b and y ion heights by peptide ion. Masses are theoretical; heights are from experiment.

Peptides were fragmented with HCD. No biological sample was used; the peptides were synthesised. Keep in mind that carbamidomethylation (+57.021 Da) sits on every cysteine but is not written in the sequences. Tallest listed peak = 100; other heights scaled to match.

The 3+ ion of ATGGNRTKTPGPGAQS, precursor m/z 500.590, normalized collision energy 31
664.339 Th / 100 y14++
633.831 Th / 38 b14++
173.092 Th / 32 b2
697.860 Th / 26 b15++
106.050 Th / 24 y1
598.313 Th / 21 b13++
714.863 Th / 21 y15++
613.294 Th / 10 y7
234.108 Th / 7 y2
607.318 Th / 6 y12++
444.238 Th / 5 b9++
635.829 Th / 5 y13++
459.220 Th / 4 y5
658.327 Th / 4 b7
521.275 Th / 3 b11++
887.469 Th / 3 b9
569.802 Th / 2 b12++
714.342 Th / 2 y8
786.422 Th / 2 b8
287.135 Th / 1 b4
516.241 Th / 1 y6

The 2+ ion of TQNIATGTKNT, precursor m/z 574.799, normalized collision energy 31
230.114 Th / 100 b2
692.357 Th / 76 y7
344.156 Th / 70 b3
919.484 Th / 50 y9
621.320 Th / 43 y6
362.203 Th / 21 y3
520.273 Th / 21 y5
805.441 Th / 18 y8
457.241 Th / 16 b4
120.066 Th / 7 y1
234.108 Th / 7 y2
463.251 Th / 7 y4
515.270 Th / 7 b10++
311.164 Th / 6 y6++
528.278 Th / 4 b5
524.275 Th / 3 y10++

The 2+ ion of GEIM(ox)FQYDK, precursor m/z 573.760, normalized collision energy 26
480.728 Th / 100 y7++
847.365 Th / 100 y6
700.330 Th / 81 y5
960.450 Th / 51 y7
187.071 Th / 46 b2
425.203 Th / 33 y3
300.155 Th / 28 b3
262.140 Th / 20 y2
553.262 Th / 19 y4
447.191 Th / 18 b4
147.113 Th / 13 y1
424.186 Th / 10 y6++
594.259 Th / 5 b5
722.318 Th / 5 b6

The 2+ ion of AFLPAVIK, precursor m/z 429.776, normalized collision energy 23
527.355 Th / 100 y5
640.439 Th / 74 y6
219.113 Th / 67 b2
320.723 Th / 13 y6++
332.197 Th / 11 b3
264.181 Th / 6 y5++
787.508 Th / 5 y7
260.197 Th / 4 y2
430.302 Th / 4 y4
147.113 Th / 2 y1
359.265 Th / 2 y3
394.257 Th / 2 y7++

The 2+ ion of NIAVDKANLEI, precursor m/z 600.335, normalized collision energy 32
228.134 Th / 100 b2
972.536 Th / 81 y9
299.171 Th / 53 b3
712.399 Th / 46 b7
901.499 Th / 28 y8
132.102 Th / 24 y1
802.430 Th / 23 y7
1068.568 Th / 19 b10
641.362 Th / 14 b6
826.442 Th / 14 b8
939.526 Th / 11 b9
543.314 Th / 10 y10++
687.404 Th / 9 y6
398.240 Th / 7 b4
261.145 Th / 5 y2
513.267 Th / 3 b5
451.253 Th / 2 y8++

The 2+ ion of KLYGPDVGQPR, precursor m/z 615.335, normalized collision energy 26
988.485 Th / 100 y9
825.421 Th / 53 y8
1101.569 Th / 39 y10
768.400 Th / 26 y7
556.320 Th / 20 y5
242.186 Th / 16 b2
405.250 Th / 15 b3
457.252 Th / 12 y4
494.746 Th / 11 y9++
674.351 Th / 10 b6
551.288 Th / 9 y10++
462.271 Th / 8 b4
384.704 Th / 6 y7++
958.499 Th / 6 b9
272.172 Th / 5 y2
413.214 Th / 4 y8++
773.419 Th / 4 b7
175.119 Th / 1 y1

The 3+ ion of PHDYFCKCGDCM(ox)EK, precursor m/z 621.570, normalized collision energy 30
235.119 Th / 100 b2
814.796 Th / 78 y12++
915.300 Th / 51 y7
755.270 Th / 46 y6
583.221 Th / 37 y4
883.326 Th / 35 y13++
757.283 Th / 27 y11++
660.278 Th / 24 b5
350.146 Th / 21 b3
820.308 Th / 21 b6
675.751 Th / 19 y10++
458.154 Th / 17 y7++
147.113 Th / 16 y1
513.209 Th / 15 b4
602.217 Th / 15 y9++
640.745 Th / 13 b10++
698.248 Th / 10 y5
522.201 Th / 9 y8++
554.721 Th / 7 b8++
948.403 Th / 7 b7
276.155 Th / 6 y2
423.191 Th / 6 y3
1203.426 Th / 6 y9
858.799 Th / 4 b13++
794.278 Th / 3 b12++
720.760 Th / 2 b11++
1350.495 Th / 2 y10
1513.558 Th / 1 y11

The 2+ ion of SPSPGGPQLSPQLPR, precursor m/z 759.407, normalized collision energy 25
623.849 Th / 100 y12++
667.365 Th / 42 y13++
610.367 Th / 14 y5
697.399 Th / 14 y6
272.172 Th / 10 y2
1035.595 Th / 8 y9
1246.690 Th / 8 y12
185.092 Th / 6 b2
715.891 Th / 6 y14++
483.220 Th / 5 b6
821.415 Th / 5 b9
908.447 Th / 5 b10
272.124 Th / 4 b3
810.483 Th / 4 y7
1092.616 Th / 4 y10
1333.722 Th / 4 y13
518.301 Th / 3 y9++
1149.637 Th / 3 y11
385.256 Th / 2 y3
426.198 Th / 2 b5
546.812 Th / 2 y10++
708.331 Th / 2 b8

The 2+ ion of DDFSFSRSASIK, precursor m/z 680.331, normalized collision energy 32
565.304 Th / 100 y10++
147.113 Th / 83 y1
1100.464 Th / 57 b10
982.532 Th / 50 y9
231.061 Th / 34 b2
622.817 Th / 34 y11++
895.500 Th / 29 y8
748.431 Th / 28 y7
1213.548 Th / 27 b11
260.197 Th / 22 y2
378.130 Th / 20 b3
491.769 Th / 20 y9++
347.229 Th / 15 y3
465.162 Th / 12 b4
1013.432 Th / 12 b9
448.253 Th / 8 y8++
1129.600 Th / 8 y10
661.399 Th / 7 y6
505.298 Th / 6 y5
855.363 Th / 5 b7
942.395 Th / 4 b8
418.266 Th / 3 y4
550.736 Th / 3 b10++
471.701 Th / 1 b8++
507.220 Th / 1 b9++